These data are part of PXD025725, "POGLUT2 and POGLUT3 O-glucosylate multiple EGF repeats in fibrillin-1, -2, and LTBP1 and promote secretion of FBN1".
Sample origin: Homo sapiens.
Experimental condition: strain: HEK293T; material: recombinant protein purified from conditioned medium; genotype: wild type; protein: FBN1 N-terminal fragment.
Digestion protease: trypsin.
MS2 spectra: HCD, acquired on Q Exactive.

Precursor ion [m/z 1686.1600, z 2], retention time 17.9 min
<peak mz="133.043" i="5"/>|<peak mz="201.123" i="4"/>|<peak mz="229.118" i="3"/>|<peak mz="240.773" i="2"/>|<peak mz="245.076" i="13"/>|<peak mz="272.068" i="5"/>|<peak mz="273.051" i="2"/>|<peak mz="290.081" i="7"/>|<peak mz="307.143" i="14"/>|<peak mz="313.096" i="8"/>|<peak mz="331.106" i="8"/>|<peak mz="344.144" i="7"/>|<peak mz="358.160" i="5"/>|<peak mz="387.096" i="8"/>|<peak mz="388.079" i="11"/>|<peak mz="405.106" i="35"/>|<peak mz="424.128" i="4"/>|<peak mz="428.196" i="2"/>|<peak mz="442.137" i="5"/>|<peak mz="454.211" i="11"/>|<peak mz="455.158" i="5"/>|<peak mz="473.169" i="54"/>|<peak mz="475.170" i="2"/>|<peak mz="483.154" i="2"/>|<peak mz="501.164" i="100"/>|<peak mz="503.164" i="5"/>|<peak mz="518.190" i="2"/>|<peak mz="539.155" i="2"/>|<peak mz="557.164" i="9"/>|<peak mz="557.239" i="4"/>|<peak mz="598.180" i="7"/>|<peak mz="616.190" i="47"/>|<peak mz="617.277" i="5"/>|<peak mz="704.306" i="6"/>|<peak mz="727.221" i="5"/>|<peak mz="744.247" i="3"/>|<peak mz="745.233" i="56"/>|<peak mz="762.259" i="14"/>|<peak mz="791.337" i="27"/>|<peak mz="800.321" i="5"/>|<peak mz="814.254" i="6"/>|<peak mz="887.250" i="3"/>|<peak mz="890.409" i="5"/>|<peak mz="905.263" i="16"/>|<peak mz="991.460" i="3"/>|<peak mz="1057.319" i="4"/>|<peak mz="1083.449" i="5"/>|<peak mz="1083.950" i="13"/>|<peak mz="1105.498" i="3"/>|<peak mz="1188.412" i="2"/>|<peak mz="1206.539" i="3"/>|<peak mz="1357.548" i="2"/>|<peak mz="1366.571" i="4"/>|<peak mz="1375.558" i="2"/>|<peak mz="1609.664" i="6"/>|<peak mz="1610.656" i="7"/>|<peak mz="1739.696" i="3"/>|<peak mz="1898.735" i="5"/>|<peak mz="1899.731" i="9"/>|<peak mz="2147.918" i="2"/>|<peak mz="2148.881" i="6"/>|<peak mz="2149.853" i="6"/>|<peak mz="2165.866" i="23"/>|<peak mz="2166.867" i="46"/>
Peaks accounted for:
y2 307.143
y3 454.211
y4 617.277
y5 704.306
y6 791.337
y7 890.409
y8 991.460
y9 1105.498
y10 1206.539
y11 1366.571
y14 1609.664
y16 1898.735
y19 2165.866
y19^2 1083.449
b2 273.051
b3 388.079
b4 501.164
b5 616.190
b6 745.233
b7 905.263
y19-17 2148.881
b4-18 483.154
b5-18 598.180
b6-18 727.221
b7-18 887.250
b10-18 1188.412
a4 473.169
int. TV 201.123
int. DI 229.118
int. ED 245.076
int. EC[Carbamidomethyl]-18 272.068
int. EC[Carbamidomethyl] 290.081
int. DID 344.144
int. EDI 358.160
int. DEC[Carbamidomethyl]-18 387.096
int. DEC[Carbamidomethyl] 405.106
int. PGIC[Carbamidomethyl] 428.196
int. IDEC[Carbamidomethyl] 518.190
int. PGIC[Carbamidomethyl]E 557.239
imm(C(cam)) 133.043
y19^2 isotope 1083.950
y14 isotope 1610.656
y16 isotope 1899.731
y19 isotope 2166.867
Call: C[Pyro-carbamidomethyl]EDIDEC[Carbamidomethyl]STIPGIC[Carbamidomethyl]EGGEC[Carbamidomethyl]TNTVSSYFC[Carbamidomethyl]K
Conf.: likely